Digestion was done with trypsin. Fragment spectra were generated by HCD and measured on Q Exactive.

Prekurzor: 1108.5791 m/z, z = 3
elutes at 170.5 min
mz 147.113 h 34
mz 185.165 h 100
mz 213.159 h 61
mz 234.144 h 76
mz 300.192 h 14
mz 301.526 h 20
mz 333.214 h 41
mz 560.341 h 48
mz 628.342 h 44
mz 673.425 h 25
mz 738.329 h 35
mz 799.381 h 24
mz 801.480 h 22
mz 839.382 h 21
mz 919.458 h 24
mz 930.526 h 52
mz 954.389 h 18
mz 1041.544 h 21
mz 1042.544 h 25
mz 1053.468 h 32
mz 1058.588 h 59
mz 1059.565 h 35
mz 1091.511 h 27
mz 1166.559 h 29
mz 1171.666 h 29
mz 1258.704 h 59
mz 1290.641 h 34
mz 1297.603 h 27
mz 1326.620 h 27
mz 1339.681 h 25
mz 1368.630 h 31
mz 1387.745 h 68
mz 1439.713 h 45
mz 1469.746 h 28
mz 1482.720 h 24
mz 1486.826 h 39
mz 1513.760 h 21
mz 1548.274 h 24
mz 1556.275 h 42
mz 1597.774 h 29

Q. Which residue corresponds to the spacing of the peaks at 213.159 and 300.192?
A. The peaks are 87.033 apart, matching serine (S) with residue mass 87.032.

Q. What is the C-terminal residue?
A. Lysine (K).

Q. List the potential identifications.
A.
* LVSSSTAVENASHQANLQVESLQEQLNLVSK - 99%

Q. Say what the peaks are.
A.
- 147.113: y1
- 234.144: y2
- 333.214: y3
- 560.341: y5
- 673.425: y6
- 801.480: y7
- 930.526: y8
- 1058.588: y9
- 1171.666: y10
- 1258.704: y11
- 1387.745: y12
- 1486.826: y13
- 1339.681: y24++
- 1556.275: y29++
- 213.159: b2
- 300.192: b3
- 1482.720: b15
- 919.458: b18++
- 1439.713: b27++
- 185.165: a2

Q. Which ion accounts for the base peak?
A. That peak, m/z 185.165, is a2: the first 2 residues (LV), charge 1+, minus CO.

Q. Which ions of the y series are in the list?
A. y1, y2, y3, y5, y6, y7, y8, y9, y10, y11, y12, y13, y24 and y29.